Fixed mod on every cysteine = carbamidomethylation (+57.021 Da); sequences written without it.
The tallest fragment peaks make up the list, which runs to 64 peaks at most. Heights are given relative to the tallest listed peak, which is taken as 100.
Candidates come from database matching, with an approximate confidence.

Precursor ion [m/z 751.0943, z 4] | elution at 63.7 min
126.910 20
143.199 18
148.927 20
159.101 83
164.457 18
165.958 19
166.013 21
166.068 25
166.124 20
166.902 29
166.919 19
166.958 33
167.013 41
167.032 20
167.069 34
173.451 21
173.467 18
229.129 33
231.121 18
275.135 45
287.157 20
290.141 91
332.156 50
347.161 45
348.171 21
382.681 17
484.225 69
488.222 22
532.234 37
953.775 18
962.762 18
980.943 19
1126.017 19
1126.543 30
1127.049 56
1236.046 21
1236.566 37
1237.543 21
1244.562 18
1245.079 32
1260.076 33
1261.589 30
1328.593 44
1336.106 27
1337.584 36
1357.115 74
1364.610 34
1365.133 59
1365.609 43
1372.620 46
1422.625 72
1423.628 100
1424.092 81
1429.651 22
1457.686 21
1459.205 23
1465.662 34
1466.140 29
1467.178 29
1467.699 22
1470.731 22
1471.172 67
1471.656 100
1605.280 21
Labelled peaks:
m/z 159.10: z1 +R
m/z 290.14: z2 +M
m/z 347.16: z3 +G
m/z 484.23: z4 +H
m/z 1236.05: z23^2
m/z 1336.11: z25^2 +AE
m/z 1364.61: z26^2 +G
m/z 275.14: c2 +EQ
m/z 332.16: c3 +G
m/z 532.23: c5 +AE
m/z 1260.08: c24^2
m/z 1328.59: c25^2 +H
m/z 1357.12: c26^2 +G
m/z 1422.63: c27^2 +M
m/z 348.17: z3+H
Ranking:
1. EQGAETAVQQGSGAQLAMEEENRSHGMR (prob. 90%)
Modified residues: none
Formula: C118H193N41O47S2
Calculated mass: 3000.3414 Da
Intensity explained: 33%
Bonds covered: 7 of 27
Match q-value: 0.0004
From protein: R3H and coiled-coil domain-containing protein 1 (R3hcc1, Q8BSI6)
Protein's organism: Mus musculus
Observed mass: 3000.348 Da
Order not shown by the fragments: E1-Q2, A4-E5, T6-S24

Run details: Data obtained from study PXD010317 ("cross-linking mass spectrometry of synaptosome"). The sample was taken from Mus musculus. Recorded for this sample: run type: fraction series; strain: C57BL/6; material: cerebellum; extract: synaptosome fraction; treatment: DSSO cross-linking; fraction: SCX fraction 17. Digest: trypsin. Measured on LTQ Orbitrap Elite (ETD).